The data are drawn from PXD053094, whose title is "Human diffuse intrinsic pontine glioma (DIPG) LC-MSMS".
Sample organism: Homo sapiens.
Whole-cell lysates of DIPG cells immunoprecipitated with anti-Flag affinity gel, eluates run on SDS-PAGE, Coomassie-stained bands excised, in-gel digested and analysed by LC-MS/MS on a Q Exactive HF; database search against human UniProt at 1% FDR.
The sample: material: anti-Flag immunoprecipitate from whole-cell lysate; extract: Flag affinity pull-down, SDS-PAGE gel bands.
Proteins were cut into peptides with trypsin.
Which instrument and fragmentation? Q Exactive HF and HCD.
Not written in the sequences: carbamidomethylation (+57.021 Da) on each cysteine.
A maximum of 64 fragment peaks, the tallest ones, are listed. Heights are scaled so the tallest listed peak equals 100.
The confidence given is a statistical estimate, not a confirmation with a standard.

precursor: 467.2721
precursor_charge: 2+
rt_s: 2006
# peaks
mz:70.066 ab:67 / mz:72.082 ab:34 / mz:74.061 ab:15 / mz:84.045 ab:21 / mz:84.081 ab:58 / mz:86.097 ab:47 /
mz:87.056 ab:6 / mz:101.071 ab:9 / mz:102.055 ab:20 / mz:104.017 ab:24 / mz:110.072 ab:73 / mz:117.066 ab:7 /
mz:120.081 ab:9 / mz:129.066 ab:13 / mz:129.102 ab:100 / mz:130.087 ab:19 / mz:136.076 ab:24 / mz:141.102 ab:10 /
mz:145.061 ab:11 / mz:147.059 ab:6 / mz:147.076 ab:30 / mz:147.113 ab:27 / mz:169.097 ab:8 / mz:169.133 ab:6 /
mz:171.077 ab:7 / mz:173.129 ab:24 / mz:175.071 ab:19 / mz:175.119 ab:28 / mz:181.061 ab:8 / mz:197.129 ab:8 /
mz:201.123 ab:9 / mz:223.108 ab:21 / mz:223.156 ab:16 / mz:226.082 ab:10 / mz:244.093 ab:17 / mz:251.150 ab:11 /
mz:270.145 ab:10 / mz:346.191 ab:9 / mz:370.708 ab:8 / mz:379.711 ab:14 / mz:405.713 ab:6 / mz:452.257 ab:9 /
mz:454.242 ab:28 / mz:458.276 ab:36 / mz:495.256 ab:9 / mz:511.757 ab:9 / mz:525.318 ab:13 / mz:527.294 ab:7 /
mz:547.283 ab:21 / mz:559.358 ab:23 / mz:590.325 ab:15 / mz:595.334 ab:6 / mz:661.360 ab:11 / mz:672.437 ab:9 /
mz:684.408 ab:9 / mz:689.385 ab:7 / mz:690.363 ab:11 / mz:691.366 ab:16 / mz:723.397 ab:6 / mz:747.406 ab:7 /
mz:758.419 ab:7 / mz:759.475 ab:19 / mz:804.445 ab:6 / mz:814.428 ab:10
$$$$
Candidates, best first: {"SSSLGNLKK": 0.99}
Theoretical neutral mass: 932.5291 Da | Share of listed intensity explained: 32% | Protein: Liprin-beta-1 (PPFIBP1, Q86W92) | Residues: 464-472 | Measured neutral mass: 932.530 Da | Order not shown by the fragments: G5-K8
Peak annotations: 129.102 = y1-H2O, 84.081 = Imm-K-NH3, 86.097 = Imm-L/I, 147.076 = a2, 147.113 = y1, 559.358 = y5, 759.475 = y7, 130.087 = y1-NH3, 175.071 = b2, 244.093 = b3-H2O, 672.437 = y6, 87.056 = Imm-N